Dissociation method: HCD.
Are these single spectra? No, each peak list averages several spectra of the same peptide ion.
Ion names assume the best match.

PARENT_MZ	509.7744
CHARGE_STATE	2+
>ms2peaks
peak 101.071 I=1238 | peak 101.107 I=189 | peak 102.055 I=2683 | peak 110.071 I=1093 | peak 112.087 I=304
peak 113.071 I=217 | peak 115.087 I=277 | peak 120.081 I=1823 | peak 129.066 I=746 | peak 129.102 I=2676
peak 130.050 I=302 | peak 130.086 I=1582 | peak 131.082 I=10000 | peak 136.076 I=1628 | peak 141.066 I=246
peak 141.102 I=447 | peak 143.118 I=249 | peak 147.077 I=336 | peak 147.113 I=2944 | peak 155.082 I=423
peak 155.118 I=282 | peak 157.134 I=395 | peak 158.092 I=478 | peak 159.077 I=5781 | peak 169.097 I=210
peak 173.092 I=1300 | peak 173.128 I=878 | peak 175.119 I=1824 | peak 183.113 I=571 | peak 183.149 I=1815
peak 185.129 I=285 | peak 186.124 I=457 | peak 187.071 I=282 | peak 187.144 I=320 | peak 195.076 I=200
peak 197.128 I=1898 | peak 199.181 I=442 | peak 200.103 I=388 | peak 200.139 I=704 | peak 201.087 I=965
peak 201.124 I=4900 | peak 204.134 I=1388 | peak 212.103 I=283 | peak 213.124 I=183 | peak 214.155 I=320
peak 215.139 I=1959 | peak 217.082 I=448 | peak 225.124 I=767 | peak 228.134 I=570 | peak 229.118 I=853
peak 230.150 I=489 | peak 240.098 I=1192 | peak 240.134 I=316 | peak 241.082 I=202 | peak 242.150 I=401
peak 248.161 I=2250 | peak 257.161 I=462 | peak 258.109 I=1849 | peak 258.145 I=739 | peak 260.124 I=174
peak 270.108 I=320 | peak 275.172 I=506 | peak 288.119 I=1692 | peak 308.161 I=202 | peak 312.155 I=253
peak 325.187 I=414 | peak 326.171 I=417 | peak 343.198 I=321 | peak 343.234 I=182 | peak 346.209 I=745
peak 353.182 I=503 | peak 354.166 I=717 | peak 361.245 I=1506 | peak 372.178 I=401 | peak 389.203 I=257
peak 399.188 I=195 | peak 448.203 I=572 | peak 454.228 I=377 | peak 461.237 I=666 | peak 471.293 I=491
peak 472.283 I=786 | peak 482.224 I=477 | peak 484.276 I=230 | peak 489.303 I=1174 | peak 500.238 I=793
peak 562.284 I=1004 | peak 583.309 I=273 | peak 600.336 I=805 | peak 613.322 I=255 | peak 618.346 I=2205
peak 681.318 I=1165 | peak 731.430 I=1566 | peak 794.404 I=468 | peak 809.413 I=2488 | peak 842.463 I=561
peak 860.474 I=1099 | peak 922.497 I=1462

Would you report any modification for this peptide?
No, nothing to report.

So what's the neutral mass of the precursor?
1017.534 Da; that is (m/z − 1.00728) times 2.

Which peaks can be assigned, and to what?
147.11 y1 +K, 248.16 y2 +T, 361.25 y3 +L, 489.30 y4 +Q, 618.35 y5 +E, 731.43 y6 +I, 860.47 y7 +E, 159.08 b2 +SA, 288.12 b3 +E, 129.10 y1-H2O, 130.09 y1-NH3, 230.15 y2-H2O, 343.23 y3-H2O, 471.29 y4-H2O, 600.34 y5-H2O, 842.46 y7-H2O, 141.07 b2-H2O, 270.11 b3-H2O, 131.08 a2, 260.12 a3, 325.19 int QLT-H2O, 343.20 int QLT, 354.17 int EIE-H2O, 372.18 int EIE, 484.28 int IEQL, 500.24 int EIEQ, 101.07 immonium Q, 101.11 immonium K, 102.06 immonium E

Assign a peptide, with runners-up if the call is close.
- SAEIEQLTK | 99%

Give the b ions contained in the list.
b2 and b3.

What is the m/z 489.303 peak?
m/z 489.303, ion y4, the last 4 residues (QLTK), charge 1+.